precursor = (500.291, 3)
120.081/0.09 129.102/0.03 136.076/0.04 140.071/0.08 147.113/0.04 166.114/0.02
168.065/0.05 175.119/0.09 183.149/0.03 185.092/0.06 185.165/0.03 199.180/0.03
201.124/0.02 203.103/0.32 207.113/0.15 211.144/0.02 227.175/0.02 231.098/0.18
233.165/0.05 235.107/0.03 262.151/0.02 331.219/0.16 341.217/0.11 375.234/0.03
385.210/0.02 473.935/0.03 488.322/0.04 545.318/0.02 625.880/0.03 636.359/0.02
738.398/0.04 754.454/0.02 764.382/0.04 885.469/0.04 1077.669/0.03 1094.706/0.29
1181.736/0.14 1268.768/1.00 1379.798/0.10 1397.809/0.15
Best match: TESSPLLLVIDRR
Confidence: 99%
Alternative assignments: none close
Modifications: none | Matched intensity: 73% | Bond coverage: 6 of 12 | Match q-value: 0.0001 | Protein: Vacuolar protein sorting-associated protein 45 homolog (VPS45, O49048) | Observed mass: 1497.851 Da | Order not shown by the fragments: P5-D11
Explained peaks: 175.119 y1, 331.219 y2, 166.114 y2^2, 1094.706 y9, 1181.736 y10, 1268.768 y11, 1397.809 y12, 231.098 b2, 754.454 y6-NH3, 1077.669 y9-NH3, 625.880 y11-H2O^2, 1379.798 y12-H2O, 203.103 a2, 183.149 PL-CO internal, 185.092 SP internal, 199.180 LL-CO internal, 211.144 PL internal, 227.175 LL internal, 385.210 SSPL internal

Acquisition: Taxonomy: Arabidopsis thaliana. Proximity labeling (TurboID) was used to identify proteins near the glutaredoxin-like protein ROXY9/CEPD in Arabidopsis roots, to understand how CEPDs activate nitrogen starvation response genes through TGA1/TGA4 transcription factors. Roots from UBQ10:HA2-TurboID-ROXY9 lines (cepd quadruple mutant background) and a UBQ10:HA2-TurboID control line, grown under full-nutrition or full-to-low nitrogen transfer regimes, were biotin-labeled in 4 independent experiments. The sample: strain: Col-0; material: root; treatment: biotin 150 µM, 1 h; extract: streptavidin pull-down of biotinylated proteins. The sample was digested using trypsin. The mass spectrometer used for acquisition was Q Exactive HF. Fragments with a clear isotope pattern were recalculated as singly charged ions.